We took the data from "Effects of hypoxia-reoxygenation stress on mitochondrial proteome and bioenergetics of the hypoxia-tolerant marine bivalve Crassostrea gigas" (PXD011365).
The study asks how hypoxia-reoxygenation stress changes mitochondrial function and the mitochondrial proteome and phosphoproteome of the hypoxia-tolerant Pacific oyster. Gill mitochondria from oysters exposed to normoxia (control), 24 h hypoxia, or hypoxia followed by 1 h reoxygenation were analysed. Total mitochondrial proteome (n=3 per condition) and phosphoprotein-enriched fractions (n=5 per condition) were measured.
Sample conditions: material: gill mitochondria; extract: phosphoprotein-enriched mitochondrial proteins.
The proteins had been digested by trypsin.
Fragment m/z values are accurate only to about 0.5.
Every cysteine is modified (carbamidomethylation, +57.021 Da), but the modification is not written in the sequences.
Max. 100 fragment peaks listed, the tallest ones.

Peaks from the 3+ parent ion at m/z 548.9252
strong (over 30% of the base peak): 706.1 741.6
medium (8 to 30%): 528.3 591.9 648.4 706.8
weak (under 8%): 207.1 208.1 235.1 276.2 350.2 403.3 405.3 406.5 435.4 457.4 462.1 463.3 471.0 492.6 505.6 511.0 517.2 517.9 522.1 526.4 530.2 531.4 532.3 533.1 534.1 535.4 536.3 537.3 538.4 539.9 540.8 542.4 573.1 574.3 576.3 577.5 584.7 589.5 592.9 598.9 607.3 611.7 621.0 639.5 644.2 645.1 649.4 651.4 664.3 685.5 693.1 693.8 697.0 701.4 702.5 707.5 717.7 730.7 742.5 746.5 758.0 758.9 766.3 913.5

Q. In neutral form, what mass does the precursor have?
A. 1643.754 Da [(m/z − 1.00728) × 3].

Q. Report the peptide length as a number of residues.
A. Number of residues: 13.

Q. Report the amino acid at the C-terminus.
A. K, that is, lysine.

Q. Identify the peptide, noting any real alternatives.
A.
- YADLLEEYKDEEK [0.99]

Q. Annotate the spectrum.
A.
- 276.2: y2
- 648.4: y5
- 535.4: y8^2
- 591.9: y9^2
- 706.1: y11^2
- 741.6: y12^2
- 235.1: b2
- 350.2: b3
- 621.0: b10^2
- 685.5: b11^2
- 526.4: y8-H2O^2
- 639.5: y10-H2O^2
- 207.1: a2
- 435.4: a4
- 649.4: y5 iso1